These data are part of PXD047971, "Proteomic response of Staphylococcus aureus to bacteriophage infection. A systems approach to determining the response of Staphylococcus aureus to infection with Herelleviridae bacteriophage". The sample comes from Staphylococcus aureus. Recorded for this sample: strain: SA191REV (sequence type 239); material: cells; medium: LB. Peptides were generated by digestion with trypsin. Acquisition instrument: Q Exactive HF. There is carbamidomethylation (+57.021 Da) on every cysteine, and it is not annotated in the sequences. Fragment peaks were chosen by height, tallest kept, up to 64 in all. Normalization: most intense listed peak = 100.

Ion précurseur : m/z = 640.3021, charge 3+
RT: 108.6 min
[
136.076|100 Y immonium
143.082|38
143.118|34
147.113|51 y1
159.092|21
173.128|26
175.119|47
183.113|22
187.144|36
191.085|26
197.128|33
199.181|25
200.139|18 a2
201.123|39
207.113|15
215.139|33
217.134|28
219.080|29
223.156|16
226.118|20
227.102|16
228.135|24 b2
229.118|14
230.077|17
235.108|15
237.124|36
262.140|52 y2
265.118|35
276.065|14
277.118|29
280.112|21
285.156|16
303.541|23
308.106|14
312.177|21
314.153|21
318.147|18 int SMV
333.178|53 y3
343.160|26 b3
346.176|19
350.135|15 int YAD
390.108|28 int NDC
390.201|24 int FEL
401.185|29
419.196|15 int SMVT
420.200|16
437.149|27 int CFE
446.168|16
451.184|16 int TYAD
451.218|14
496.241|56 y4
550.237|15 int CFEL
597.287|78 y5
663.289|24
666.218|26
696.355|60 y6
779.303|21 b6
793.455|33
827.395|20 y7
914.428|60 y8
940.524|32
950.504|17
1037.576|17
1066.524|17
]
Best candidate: INDCFELLSMVTYADK - 0.99
Mods: only the fixed ones; Elemental formula: C84H131N19O28S2; Error: -0.4 ppm; Bond coverage: 11 of 15; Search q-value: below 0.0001; Order taken from the database: I1-N2, C4-E6